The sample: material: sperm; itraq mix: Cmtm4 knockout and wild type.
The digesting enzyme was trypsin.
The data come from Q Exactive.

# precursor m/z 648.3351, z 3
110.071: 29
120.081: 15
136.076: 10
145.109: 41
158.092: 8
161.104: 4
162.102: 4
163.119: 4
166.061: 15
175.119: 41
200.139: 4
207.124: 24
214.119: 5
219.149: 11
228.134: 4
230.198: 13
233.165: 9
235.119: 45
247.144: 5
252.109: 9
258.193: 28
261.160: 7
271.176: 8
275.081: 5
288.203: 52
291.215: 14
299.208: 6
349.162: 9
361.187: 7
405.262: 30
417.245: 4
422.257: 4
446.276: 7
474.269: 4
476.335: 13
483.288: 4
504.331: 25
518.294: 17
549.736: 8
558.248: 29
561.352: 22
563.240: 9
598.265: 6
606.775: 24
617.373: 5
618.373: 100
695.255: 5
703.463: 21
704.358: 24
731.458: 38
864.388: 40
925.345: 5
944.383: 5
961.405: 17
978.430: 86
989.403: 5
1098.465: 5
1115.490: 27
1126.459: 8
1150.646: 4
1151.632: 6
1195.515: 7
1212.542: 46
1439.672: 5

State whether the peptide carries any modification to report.
Yes, it bears an iTRAQ 4-plex tag on the N-terminus and carbamidomethylation on C10.

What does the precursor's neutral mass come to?
M = (m/z − 1.00728) × 3 = 1941.983 Da.

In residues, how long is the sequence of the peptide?
Length: 16 residues.

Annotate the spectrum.
y(1) +R 175.119
y(2) +L 288.203
y(3) +E 417.245
y(4) +T 518.294
y(6) +GE 704.358
y(7) +C[+57.0215] 864.388
y(8) +N 978.430
y(9) +H 1115.490
y(9)²⁺ 558.248
y(10) +P 1212.542
y(10)²⁺ 606.775
y(13) +GGI 1439.672
b(1) +[+144.1021]-I 258.193
b(2) +F 405.262
b(3) +V 504.331
b(4) +G 561.352
b(5) +G 618.373
b(6) +I 731.458
b(8)²⁺ +PH 483.288
y(1)-NH3 158.092
y(2)-NH3 271.176
y(8)-NH3 961.405
y(9)-NH3 1098.465
y(9)-NH3²⁺ 549.736
y(10)-NH3 1195.515
y(10)-NH3²⁺ 598.265
a(1) 230.198
a(3) 476.335
a(6) 703.463
internal PH-CO 207.124
internal VGG 214.119
internal FV-CO 219.149
internal GGI 228.134
internal PH 235.119
internal FV 247.144
internal HN 252.109
internal NC[+57.0215] 275.081
internal PHN 349.162
internal FVGG 361.187
internal PHNC[+57.0215]GE 695.255
imm H 110.071
imm F 120.081
cleaved tag 145.109

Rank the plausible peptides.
{"[+144.1021]-IFVGGIPHNC[+57.0215]GETELR": 0.99}

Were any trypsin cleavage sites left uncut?
Count: 0.

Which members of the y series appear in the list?
y1, y2, y3, y4, y6, y7, y8, y9, y10 and y13.